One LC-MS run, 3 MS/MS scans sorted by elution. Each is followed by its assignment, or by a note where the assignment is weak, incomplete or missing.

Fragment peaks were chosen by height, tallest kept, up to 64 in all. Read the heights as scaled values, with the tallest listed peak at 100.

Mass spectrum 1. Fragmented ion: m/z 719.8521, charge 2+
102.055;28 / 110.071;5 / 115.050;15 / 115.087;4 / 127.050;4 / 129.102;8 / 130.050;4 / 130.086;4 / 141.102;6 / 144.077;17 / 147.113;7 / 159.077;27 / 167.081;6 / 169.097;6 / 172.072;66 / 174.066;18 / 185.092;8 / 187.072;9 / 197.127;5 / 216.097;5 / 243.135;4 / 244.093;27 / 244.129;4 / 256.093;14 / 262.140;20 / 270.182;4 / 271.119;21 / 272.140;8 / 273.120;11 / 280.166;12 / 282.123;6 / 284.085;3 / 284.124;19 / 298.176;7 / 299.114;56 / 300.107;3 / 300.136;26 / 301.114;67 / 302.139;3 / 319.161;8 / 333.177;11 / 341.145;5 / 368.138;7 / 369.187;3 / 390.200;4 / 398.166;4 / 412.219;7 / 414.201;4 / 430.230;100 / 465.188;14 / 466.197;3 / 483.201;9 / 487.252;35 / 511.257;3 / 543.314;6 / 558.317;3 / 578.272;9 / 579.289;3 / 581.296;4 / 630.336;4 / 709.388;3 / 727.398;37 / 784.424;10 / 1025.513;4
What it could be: no confident match

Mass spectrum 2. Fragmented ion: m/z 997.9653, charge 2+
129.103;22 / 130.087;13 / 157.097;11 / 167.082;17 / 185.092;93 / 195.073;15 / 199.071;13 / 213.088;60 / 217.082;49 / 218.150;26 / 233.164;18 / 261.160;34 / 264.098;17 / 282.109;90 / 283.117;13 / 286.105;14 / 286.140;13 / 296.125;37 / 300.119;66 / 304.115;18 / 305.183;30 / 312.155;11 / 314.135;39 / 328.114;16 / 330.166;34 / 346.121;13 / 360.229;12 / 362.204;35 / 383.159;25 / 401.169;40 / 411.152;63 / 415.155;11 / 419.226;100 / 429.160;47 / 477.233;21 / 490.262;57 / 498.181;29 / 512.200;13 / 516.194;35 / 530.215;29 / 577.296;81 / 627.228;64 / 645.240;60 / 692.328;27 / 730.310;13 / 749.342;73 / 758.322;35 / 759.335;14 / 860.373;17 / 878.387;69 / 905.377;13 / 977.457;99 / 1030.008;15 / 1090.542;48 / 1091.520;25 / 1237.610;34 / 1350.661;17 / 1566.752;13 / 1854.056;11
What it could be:
1) DPSESELFIVEGDSAGGSAK [confident, 99%]
Molecular formula: C84H131N21O35; Matched intensity: 87%; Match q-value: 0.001
Fragment annotation: 129.103 y1-H2O, 130.087 y1-NH3, 185.092 a2, 199.071 SE-H2O internal, 213.088 b2, 217.082 SE internal, 218.150 y2, 233.164 LF-CO internal, 261.160 LF internal, 282.109 b3-H2O, 286.105 SES-H2O internal, 286.140 VEG internal, 296.125 PSE-H2O internal, 300.119 b3, 304.115 SES internal, 305.183 y3, 312.155 SEL-H2O internal, 314.135 PSE internal, 330.166 SEL internal, 360.229 FIV internal, 362.204 y4, 401.169 a4, 411.152 b4-H2O, 419.226 y5, 429.160 b4, 477.233 SELF internal, 490.262 y6, 498.181 b5-H2O, 516.194 b5, 530.215 PSESE internal, 577.296 y7, 627.228 b6-H2O, 645.240 b6, 692.328 y8, 749.342 y9, 758.322 b7, 860.373 y10-H2O, 878.387 y10, 977.457 y11, 1090.542 y12, 1237.610 y13

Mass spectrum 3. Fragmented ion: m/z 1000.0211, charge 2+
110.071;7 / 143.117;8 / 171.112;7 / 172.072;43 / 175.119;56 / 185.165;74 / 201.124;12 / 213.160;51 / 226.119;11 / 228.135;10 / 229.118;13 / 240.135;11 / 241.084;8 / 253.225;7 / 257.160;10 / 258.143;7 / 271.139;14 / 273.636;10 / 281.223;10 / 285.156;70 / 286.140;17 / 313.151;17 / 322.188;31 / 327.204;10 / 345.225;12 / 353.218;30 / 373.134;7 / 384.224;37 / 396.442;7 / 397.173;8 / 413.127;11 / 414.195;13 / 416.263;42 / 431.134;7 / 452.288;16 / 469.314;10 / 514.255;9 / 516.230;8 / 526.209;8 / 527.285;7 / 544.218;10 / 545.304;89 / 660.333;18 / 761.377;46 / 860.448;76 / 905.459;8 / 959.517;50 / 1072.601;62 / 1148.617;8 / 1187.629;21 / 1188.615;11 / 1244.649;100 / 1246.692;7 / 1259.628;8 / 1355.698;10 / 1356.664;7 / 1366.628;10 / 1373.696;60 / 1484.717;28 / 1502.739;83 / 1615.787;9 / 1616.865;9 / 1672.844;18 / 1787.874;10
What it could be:
1) VLNGIEEGDLVVTDEAGIR [confident, 99%]
Molecular formula: C85H143N23O32; Matched intensity: 75%; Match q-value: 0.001
Fragment annotation: 143.117 GI-CO internal, 171.112 GI internal, 172.072 NG internal, 175.119 y1, 185.165 a2, 201.124 VT internal, 213.160 b2, 228.135 LN internal, 229.118 DL internal, 285.156 LNG internal, 286.140 GDL internal, 327.204 b3, 345.225 y3, 373.134 DEAG internal, 384.224 b4, 416.263 y4, 545.304 y5, 660.333 y6, 761.377 y7, 860.448 y8, 959.517 y9, 1072.601 y10, 1187.629 y11, 1244.649 y12, 1356.664 y13-NH3, 1373.696 y13, 1484.717 y14-H2O, 1502.739 y14, 1672.844 y16

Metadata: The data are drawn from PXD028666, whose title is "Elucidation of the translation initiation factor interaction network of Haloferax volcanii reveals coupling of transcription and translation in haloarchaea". The biological source of the sample is Haloferax volcanii. Sample details: material: cytoplasmic extract, nickel affinity eluate; extract: His6-tag co-affinity isolation, tryptic digest. Proteins were subjected to digestion with trypsin. The spectra come from LTQ Orbitrap Velos, and fragmentation was by HCD.